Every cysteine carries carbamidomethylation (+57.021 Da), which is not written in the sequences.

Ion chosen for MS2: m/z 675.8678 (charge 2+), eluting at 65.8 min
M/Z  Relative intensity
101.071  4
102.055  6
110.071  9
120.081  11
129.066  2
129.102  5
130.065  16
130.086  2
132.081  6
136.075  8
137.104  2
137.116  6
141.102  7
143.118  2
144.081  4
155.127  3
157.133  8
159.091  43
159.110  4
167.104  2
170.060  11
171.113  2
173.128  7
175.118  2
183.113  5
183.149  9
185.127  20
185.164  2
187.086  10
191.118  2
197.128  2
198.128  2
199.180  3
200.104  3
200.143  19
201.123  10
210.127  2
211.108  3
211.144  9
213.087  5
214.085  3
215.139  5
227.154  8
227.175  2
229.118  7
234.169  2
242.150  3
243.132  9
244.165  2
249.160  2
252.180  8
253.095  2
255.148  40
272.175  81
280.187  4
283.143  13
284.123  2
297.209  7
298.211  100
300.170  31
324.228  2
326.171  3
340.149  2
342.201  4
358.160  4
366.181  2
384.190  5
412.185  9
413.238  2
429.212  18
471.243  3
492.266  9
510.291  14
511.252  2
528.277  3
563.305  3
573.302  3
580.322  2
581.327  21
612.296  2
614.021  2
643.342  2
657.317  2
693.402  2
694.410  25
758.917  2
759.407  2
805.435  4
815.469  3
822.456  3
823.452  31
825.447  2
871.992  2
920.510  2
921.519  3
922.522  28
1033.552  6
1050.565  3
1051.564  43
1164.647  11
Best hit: WLEVEIAPDIR[+10.0083], almost certain
Formula: C56[13C]6H97N11[15N]4O18
Mass error: -0.6 ppm
Share of listed intensity explained: 61%
Bonds covered: 10 of 10
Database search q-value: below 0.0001
From protein: Protein RRP5 homolog (PDCD11, Q14690)
Residues: 1165-1175
Organism: Homo sapiens
Peak identities:
102.055	imm(E)
159.091	imm(W)
185.127	y1
201.123	internal EV-CO
211.108	internal EV-H2O
213.087	internal PD
215.139	internal LE-CO
229.118	internal EV
243.132	internal LE
272.175	a2
284.123	internal APD
298.211	y2
300.170	b2
326.171	internal PDI
340.149	internal EVE-H2O
342.201	internal LEV
358.160	internal EVE
413.238	y3
429.212	b3
471.243	internal LEVE
510.291	y4
528.277	b4
581.327	y5
657.317	b5
694.410	y6
805.435	y7-H2O
823.452	y7
922.522	y8
1033.552	y9-H2O
1051.564	y9
1164.647	y10

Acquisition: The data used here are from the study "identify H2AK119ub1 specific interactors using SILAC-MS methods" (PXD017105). Biological source: Homo sapiens. Conditions of this sample: strain: HEK293T; material: nuclear extract pull-down; extract: mononucleosome pull-down, in-gel digest; bait: H2AK119ub1 mononucleosome and unmodified H2A mononucleosome mixed. Proteolytic enzyme: trypsin. MS/MS on Q Exactive, fragmentation by HCD.